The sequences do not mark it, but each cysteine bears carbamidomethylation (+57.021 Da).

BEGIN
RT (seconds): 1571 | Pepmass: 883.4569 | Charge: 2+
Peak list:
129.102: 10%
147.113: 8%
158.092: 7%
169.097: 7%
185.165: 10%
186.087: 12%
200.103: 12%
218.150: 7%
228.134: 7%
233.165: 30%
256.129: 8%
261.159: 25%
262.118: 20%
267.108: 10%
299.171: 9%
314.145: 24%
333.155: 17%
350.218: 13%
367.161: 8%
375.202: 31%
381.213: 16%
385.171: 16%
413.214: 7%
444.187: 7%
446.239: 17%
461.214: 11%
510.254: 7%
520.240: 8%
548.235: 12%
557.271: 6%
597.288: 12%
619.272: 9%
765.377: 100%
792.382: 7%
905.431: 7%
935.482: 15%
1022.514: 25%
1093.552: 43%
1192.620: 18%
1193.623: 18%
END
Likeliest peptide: IFNAQVASGIPASEYAK
Probability: 99%
Competing matches: none close
PTMs: none
Formula: C80H124N20O25
Mass error: -3.1 ppm
Matched intensity: 89%
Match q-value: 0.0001
Protein match: Serine hydroxymethyltransferase (glyA1, B5Y6Y3)
Taxon: Coprothermobacter proteolyticus
Precursor neutral mass: 1764.899 Da
Annotated peaks: 129.102 y1-H2O+ | 147.113 y1+ | 158.092 int NA-CO | 169.097 int PA | 186.087 int NA | 200.103 int AQ | 218.150 y2+ | 228.134 int QV | 233.165 a2+ | 256.129 int PAS | 261.159 b2+ | 262.118 int FN | 299.171 int AQV | 314.145 int NAQ | 333.155 int FNA | 375.202 b3+ | 381.213 y3+ | 385.171 int PASE | 413.214 int NAQV | 446.239 b4+ | 461.214 int FNAQ | 510.254 y4+ | 548.235 int PASEY | 557.271 b5-NH3+ | 597.288 y5+ | 619.272 int PASEYA | 765.377 y7+ | 935.482 y9+ | 1022.514 y10+ | 1093.552 y11+ | 1192.620 y12+ | 1193.623 y12+ iso1

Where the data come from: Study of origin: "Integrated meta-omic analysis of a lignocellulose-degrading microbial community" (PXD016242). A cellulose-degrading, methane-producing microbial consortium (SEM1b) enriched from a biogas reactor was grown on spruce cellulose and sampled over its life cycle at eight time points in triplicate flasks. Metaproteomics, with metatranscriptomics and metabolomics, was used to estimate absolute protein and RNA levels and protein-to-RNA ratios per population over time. Sample details: organism: SEM1b microbial consortium (Ruminiclostridium thermocellum, Coprothermobacter proteolyticus, Methanothermobacter thermautotrophicus and others); material: cells from culture; medium: spruce cellulose medium; time: 13 h. Enzymatic digestion was performed using trypsin. How were the spectra acquired? On Q Exactive, using HCD.